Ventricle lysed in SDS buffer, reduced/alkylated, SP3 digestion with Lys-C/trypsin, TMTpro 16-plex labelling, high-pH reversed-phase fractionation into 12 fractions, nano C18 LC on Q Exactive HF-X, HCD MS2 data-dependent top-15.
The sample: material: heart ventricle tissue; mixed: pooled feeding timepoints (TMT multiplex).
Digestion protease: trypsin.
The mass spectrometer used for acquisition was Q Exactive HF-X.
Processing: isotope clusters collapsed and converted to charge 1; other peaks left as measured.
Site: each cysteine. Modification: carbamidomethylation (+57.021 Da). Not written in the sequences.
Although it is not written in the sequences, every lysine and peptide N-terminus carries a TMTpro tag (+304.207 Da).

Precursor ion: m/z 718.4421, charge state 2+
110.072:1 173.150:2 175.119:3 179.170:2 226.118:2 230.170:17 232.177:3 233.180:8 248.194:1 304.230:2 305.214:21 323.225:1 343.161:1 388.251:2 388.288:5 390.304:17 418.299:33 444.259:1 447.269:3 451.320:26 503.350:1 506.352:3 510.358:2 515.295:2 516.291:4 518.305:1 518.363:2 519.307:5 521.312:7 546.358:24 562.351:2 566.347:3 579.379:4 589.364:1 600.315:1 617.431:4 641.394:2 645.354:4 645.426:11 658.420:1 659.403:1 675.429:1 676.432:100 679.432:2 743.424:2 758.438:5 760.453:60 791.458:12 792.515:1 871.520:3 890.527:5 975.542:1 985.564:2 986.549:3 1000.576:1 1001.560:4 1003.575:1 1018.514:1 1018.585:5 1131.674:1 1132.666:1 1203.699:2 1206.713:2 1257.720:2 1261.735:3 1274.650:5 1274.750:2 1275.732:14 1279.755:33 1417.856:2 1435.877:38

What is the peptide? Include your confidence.
IQVDPQK (confidence 99%)

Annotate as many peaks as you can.
- 451.320: y1
- 579.379: y2
- 676.432: y3
- 791.458: y4
- 890.527: y5
- 1018.585: y6
- 418.299: b1
- 546.358: b2
- 645.426: b3
- 760.453: b4
- 985.564: b6
- 562.351: y2-NH3
- 658.420: y3-H2O
- 659.403: y3-NH3
- 1000.576: y6-H2O
- 1001.560: y6-NH3
- 743.424: b4-NH3
- 390.304: a1
- 518.363: a2
- 617.431: a3
- 1435.877: prec
- 226.118: PQ internal
- 343.161: QVD internal
- 305.214: tag ion

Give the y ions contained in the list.
y1, y2, y3, y4, y5 and y6.